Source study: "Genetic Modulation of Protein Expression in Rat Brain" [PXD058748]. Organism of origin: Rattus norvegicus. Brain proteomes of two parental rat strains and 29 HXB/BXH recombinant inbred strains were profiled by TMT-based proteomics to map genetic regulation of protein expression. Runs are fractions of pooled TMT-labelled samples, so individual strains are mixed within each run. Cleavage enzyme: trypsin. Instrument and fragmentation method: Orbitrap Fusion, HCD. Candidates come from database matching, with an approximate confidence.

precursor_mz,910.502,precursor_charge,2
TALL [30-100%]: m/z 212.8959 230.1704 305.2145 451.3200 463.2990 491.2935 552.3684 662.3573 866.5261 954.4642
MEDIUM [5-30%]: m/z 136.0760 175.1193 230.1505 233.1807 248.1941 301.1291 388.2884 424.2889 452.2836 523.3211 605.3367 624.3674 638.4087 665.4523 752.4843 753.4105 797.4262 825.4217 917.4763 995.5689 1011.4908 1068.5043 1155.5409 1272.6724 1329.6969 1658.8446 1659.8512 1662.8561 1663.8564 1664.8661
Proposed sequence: [+304.2071]-WGGGYEGGSLTK[+304.2071]
ID confidence: very likely, 90%
Elemental formula: C70[13C]14H128N16[15N]4O24 | Monoisotopic mass: 1818.9761 Da | Bond coverage: 11 of 11 | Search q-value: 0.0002 | Protein: Diacylglycerol kinase gamma (Dgkg, P49620) | Protein's organism: Rattus norvegicus | Precursor neutral mass: 1818.989 Da | Order not fixed by the main ion series: none
Annotation:
  451.3200 y1
  305.2145 tag ion
  463.2990 a1
  491.2935 b1
  552.3684 y2
  954.4642 b6
  866.5261 y6
  662.3573 b4
  825.4217 b5
  1155.5409 b9
  665.4523 y3
  995.5689 y7
  1068.5043 b8
  136.0760 imm(Y)
  1329.6969 y11
  797.4262 a5
  605.3367 b3
  1011.4908 b7
  752.4843 y4
  1272.6724 y10